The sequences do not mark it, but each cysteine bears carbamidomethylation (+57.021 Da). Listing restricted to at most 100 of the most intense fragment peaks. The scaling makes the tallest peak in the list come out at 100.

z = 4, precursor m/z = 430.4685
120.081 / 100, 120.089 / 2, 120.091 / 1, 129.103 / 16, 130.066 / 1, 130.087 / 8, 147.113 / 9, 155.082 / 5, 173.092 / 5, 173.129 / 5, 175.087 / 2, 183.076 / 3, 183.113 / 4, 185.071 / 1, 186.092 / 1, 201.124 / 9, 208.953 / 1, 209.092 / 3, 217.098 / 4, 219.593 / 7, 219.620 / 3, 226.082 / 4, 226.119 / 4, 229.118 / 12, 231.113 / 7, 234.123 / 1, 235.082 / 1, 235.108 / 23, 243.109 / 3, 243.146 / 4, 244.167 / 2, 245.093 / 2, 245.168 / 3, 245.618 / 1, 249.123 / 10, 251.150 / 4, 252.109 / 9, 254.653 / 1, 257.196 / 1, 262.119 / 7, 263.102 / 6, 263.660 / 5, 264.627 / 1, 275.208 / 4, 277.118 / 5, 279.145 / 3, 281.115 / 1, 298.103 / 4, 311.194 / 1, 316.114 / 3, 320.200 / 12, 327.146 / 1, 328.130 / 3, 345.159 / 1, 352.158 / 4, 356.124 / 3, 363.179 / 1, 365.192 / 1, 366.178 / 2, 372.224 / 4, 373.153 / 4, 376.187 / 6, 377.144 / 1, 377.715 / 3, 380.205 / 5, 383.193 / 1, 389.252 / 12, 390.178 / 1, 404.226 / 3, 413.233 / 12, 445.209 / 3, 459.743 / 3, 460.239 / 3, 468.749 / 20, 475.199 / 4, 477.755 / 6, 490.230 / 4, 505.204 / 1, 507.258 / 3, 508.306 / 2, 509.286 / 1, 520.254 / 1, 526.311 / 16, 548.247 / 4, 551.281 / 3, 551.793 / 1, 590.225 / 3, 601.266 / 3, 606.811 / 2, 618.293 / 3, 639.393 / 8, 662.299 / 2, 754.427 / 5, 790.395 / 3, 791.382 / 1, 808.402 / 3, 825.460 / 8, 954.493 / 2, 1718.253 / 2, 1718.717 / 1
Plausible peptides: {"IDFNQFEADIHNKK": "99%"}
Mods: none | Precursor mass error: +1.5 ppm | Share of listed intensity explained: 72% | Bond coverage: 12 of 13 | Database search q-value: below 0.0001 | Protein match: NADH dehydrogenase [ubiquinone] 1 alpha subcomplex subunit 10, mitochondrial (ND-42, P91929) | Species: Drosophila melanogaster | Observed mass: 1717.845 Da | Residues whose order the peaks leave open: I1-D2
Ion assignments: {"imm F": 120.081, "internal-DF-CO": 235.108, "y8-H2O++": 468.749, "y1-H2O": 129.103, "y4": 526.311, "y7++": 413.233, "b2": 229.118, "y5++": 320.200, "y3": 389.252, "internal-FE-CO": 249.123, "a2": 201.124, "y1": 147.113, "internal-HN": 252.109, "y1-NH3": 130.087, "y7": 825.460, "y5": 639.393, "internal-FN": 262.119, "y8++": 477.755, "b3": 376.187, "internal-DF": 263.102, "y6": 754.427, "internal-HNK": 380.205, "internal-FE": 277.118, "y4++": 263.660, "internal-NK": 243.146, "y2": 275.208, "internal-EAD-H2O": 298.103, "b4": 490.230, "internal-IH": 251.150, "y3-NH3": 372.224, "internal-NQ": 243.109, "b5": 618.293, "y6++": 377.715, "y7-H2O++": 404.226, "internal-EAD": 316.114, "b5-NH3": 601.266, "y10-NH3++": 606.811, "internal-DIH": 366.178, "internal-IHN": 365.192, "y4-NH3": 509.286, "internal-DFN": 377.144, "y2-H2O": 257.196, "internal-FNQ": 390.178, "internal-FN-CO": 234.123, "internal-DFNQ": 505.204}

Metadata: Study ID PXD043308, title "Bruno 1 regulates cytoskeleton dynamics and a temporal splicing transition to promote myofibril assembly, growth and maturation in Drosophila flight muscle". Species: Drosophila melanogaster. Sample conditions: material: flight muscle. For digestion, trypsin was used. Spectra were acquired by HCD fragmentation; the instrument was Q Exactive HF.